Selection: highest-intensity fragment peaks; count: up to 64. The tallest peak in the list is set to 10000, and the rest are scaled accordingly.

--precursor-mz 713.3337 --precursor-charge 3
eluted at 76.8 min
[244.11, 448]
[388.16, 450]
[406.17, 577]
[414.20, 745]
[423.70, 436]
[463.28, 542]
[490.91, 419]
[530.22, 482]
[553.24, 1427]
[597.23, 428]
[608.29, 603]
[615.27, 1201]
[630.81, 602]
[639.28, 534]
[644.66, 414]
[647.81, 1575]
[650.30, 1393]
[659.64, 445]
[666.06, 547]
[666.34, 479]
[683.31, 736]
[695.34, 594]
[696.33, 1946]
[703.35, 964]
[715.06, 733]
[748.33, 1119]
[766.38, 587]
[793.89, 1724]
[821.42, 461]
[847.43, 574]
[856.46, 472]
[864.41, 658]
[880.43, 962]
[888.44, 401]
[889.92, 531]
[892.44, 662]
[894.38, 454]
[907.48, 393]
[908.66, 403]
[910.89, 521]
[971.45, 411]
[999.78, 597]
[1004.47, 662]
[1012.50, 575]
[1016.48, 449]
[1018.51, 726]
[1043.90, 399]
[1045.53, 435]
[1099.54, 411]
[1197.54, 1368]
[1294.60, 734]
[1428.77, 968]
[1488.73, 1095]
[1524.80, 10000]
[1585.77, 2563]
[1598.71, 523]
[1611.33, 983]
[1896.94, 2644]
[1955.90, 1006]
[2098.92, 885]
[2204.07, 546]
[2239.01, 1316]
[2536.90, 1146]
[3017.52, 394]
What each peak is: 695.34 -> y7, 766.38 -> y8, 880.43 -> y9, 1197.54 -> y12, 1294.60 -> y13, 647.81 -> y13²⁺, 696.33 -> y14²⁺, 1488.73 -> y15, 1585.77 -> y16, 406.17 -> b3, 553.24 -> b4, 650.30 -> b5, 639.28 -> y13-NH3²⁺, 388.16 -> b3-H2O
Interpretation: QSW[Trp->Kynurenin]FPPPPPGYNASSSTGTR
Estimated probability: 0.40
Neutral mass: 2136.979 Da

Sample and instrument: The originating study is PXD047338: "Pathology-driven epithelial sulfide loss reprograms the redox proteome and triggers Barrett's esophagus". Sample species: Homo sapiens. Peptides were generated by digestion with trypsin. Instrument used: timsTOF Pro 2.